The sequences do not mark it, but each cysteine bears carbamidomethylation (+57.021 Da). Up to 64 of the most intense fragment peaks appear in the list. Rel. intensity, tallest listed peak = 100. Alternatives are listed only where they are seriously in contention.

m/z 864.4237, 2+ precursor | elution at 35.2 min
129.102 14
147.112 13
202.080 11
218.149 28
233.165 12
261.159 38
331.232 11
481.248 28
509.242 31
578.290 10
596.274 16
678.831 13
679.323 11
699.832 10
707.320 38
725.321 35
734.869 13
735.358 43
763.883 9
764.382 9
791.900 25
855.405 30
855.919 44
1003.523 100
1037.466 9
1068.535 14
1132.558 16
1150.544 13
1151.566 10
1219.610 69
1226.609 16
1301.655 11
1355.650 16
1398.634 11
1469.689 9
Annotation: 147.112 is y1 +K | 218.149 is y2 +A | 331.232 is y3 +I | 578.290 is y5 +CS | 1003.523 is y10 | 1132.558 is y11 +E | 1219.610 is y12 +S | 678.831 is y13^2 +H | 763.883 is y15^2 +LG | 202.080 is b2 +SN | 509.242 is b5 +LGH | 596.274 is b6 +S | 725.321 is b7 +E | 1037.466 is b11 | 1150.544 is b12 +L | 129.102 is y1-H2O | 707.320 is b7-H2O | 481.248 is a5 | 855.405 is prec-H2O^2 | 855.919 is prec-NH3^2 | 764.382 is y15^2 isotope
Top hit: SNLGHSEPASGLCSIAK
Confidence: confident
Competing matches: none found
Mods: only the fixed ones
Molecular formula: C71H118N22O26S
Error: +1.2 ppm
Matched intensity: 69%
Species: Nasonia vitripennis
Residues whose order the peaks leave open: S1-N2, L3-G4, P8-G11, C13-S14

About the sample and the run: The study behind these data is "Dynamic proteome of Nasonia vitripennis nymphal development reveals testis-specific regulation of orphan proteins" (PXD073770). Sample: Nasonia vitripennis. Digestion of the proteins employed trypsin. The experiment used Q Exactive HF as its mass spectrometer.